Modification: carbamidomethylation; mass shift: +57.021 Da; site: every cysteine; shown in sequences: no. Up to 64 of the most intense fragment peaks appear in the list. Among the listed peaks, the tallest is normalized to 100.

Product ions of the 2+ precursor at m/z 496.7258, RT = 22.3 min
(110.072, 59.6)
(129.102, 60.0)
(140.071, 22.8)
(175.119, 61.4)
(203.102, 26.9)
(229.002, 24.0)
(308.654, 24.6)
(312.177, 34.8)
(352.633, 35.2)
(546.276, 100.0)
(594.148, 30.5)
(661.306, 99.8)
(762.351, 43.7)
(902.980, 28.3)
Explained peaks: y1+ +R at 175.12, y2+ +H at 312.18, y4+ +SF at 546.28, y5+ +D at 661.31, y6+ +T at 762.35, a2+ at 203.10, imm H at 110.07
Peptide call: ETTDSFHR
Estimated probability: 99%
Lower-ranked matches: none close
Formula: C41H61N13O16
Error: +1.1 ppm
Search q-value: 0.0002
Protein: Di-N-acetylchitobiase (CTBS, Q01459)
Species: Homo sapiens

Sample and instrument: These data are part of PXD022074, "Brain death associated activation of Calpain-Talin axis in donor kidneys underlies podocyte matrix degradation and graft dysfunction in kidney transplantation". Sample source (organism): Homo sapiens. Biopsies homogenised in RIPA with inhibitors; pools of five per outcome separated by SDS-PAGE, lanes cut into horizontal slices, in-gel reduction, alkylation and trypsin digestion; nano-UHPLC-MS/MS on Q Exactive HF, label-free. Sample conditions: run type: fraction series; material: kidney cortex biopsy, pooled; fraction: gel slice 15. Cleavage enzyme: trypsin. Analysis was carried out on Q Exactive HF.